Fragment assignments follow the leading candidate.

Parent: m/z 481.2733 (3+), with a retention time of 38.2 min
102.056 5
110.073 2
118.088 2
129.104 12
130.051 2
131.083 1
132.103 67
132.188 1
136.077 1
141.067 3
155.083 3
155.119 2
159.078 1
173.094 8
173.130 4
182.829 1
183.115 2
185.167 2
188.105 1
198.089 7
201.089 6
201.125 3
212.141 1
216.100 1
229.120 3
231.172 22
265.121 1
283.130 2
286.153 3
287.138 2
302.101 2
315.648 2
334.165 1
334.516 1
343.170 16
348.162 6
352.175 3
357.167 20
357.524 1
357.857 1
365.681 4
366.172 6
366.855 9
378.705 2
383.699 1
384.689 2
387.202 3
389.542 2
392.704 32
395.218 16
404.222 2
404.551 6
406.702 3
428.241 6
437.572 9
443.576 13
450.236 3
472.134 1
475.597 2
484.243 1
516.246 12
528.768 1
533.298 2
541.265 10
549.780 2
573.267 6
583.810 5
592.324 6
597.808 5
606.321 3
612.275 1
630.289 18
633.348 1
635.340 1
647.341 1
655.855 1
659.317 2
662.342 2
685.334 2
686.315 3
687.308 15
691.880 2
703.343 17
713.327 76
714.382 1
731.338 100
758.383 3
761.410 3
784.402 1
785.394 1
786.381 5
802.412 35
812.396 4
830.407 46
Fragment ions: 132.103 is y1, 231.172 is y2, 286.153 is b2, 549.780 is b8^2, 606.321 is b9^2, 655.855 is b10^2, 484.243 is b7-NH3^2, 541.265 is b8-NH3^2, 597.808 is b9-NH3^2, 647.341 is b10-NH3^2, 475.597 is p-NH3^3, 102.056 is immonium E
Putative IDs: {"REREERQNIVL": 0.90}
Mods: none; Molecular formula: C59H104N22O20; Bond coverage: 4 of 10; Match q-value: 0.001; Source protein: Vacuole membrane protein 1 (VMP1, Q96GC9); Position in protein: 36-46; Protein's organism: Homo sapiens; Precursor neutral mass: 1440.798 Da; Residues whose order the peaks leave open: R1-E2, R3-N8
Looks chimeric with: RETEGGTVL (2+, m/z 481.26): 387.202 is b3, 516.246 is b4, 573.267 is b5, 630.289 is b6, 731.338 is b7, 830.407 is b8

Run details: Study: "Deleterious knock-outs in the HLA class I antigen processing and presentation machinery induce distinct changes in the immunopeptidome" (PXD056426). Sample source (organism): Homo sapiens. Sample details: strain: HAP1; material: cultured cells; extract: HLA class I immunopeptides (W6/32 immunoprecipitation). Measurement was carried out with no protease digestion. MS/MS on Q Exactive HF, fragmentation by HCD.